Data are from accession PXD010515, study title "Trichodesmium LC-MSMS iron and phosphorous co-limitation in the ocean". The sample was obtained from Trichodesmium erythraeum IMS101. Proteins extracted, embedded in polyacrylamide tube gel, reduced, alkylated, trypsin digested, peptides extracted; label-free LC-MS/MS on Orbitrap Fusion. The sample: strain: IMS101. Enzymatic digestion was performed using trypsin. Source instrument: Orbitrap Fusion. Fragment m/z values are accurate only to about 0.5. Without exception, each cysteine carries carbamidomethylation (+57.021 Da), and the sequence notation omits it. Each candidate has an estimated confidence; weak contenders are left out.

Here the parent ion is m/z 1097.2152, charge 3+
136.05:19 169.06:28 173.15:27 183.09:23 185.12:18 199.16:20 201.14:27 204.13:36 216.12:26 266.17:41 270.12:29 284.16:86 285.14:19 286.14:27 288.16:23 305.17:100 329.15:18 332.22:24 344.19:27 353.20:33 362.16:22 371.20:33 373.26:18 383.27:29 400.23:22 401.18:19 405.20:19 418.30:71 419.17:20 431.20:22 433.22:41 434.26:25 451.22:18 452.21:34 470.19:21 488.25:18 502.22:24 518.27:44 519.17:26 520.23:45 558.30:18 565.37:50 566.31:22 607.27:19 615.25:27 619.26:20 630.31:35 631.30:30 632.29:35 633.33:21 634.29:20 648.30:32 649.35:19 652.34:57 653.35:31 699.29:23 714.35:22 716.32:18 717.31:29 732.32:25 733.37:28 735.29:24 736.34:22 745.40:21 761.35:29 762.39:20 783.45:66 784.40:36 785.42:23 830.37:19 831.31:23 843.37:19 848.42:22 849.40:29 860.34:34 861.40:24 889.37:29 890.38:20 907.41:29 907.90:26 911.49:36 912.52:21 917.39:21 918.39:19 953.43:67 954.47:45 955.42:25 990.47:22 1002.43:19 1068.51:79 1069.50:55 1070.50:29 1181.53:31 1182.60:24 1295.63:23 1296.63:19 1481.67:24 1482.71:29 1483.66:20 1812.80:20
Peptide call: VTTVSPTYASQIQTPAYGENLDGLMSFITGK - 99%
Mods: none
Precursor mass error: +0.4 ppm
Matched intensity: 42%
Bonds covered: 15 of 30
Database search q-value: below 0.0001
From protein: Glycogen synthase (glgA, Q113E3)
Position in protein: 190-220
Organism: Trichodesmium erythraeum
Precursor neutral mass: 3288.624 Da
Residues whose order the peaks leave open: V1-T2, T3-S5, P6-Y8, A9-T14, P15-Y17, G18-E19, G23-L24, G30-K31
Matched peaks:
204.13,y2
305.17,y3
418.30,y4
565.37,y5
652.34,y6
783.45,y7
953.43,y9
1068.51,y10
1181.53,y11
1295.63,y12
648.30,y12++
1481.67,y14
1812.80,y17
907.41,y17++
201.14,b2
488.25,b5
849.40,b8
288.16,y3-NH3
400.23,y4-H2O
183.09,b2-H2O
284.16,b3-H2O
173.15,a2
373.26,a4
136.05,imm(Y)
419.17,y4 isotope
566.31,y5 isotope
653.35,y6 isotope
784.40,y7 isotope
954.47,y9 isotope
1069.50,y10 isotope
1182.60,y11 isotope
1296.63,y12 isotope